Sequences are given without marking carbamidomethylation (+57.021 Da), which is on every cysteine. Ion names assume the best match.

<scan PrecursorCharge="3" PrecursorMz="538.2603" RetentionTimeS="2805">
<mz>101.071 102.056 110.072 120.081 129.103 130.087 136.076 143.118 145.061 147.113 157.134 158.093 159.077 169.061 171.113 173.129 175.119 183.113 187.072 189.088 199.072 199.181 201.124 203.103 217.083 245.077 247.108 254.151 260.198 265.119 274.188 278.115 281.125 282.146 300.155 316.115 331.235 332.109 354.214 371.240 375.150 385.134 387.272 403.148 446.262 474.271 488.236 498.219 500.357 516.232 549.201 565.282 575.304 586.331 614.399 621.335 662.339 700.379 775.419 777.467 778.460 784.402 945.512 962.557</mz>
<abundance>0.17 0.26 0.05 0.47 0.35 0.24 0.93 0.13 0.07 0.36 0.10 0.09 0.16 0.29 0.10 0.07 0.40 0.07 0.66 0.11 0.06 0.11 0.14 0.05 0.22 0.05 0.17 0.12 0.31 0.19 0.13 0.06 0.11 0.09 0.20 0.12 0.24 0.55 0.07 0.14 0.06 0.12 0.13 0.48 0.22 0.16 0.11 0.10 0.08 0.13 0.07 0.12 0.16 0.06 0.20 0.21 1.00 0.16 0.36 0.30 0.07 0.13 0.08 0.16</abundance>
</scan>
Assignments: 175.12 y1+ | 274.19 y2+ | 371.24 y3+ | 586.33 y5+ | 700.38 y6+ | 145.06 b2+ | 158.09 y1-NH3+ | 354.21 y3-NH3+ | 102.06 imm. E | 120.08 imm. F | 136.08 imm. Y
Candidates:
  SGESEYFINNTPVR: 90%
Modifications: none; Molecular formula: C70H105N19O25; Explained intensity: 22%; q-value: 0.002; From protein: Chromosome partition protein Smc (smc, A0AA87NPP6); Location: 121-134; Order taken from the database: S1-G2, E3-I8, N10-T11
Probably mixed in: EGLLSEDALK, 2+, precursor 537.79. Ions: 147.11 y1+ | 187.07 b2+ | 260.20 y2+ | 300.16 b3+ | 331.24 y3+ | 446.26 y4+ | 575.30 y5+ | 662.34 y6+ | 775.42 y7+

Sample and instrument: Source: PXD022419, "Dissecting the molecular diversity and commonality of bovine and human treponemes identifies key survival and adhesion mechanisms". Conditions of this sample: organism: Treponema sp. T19; material: cell pellet. Protein cleavage by trypsin. Data acquired on Q Exactive.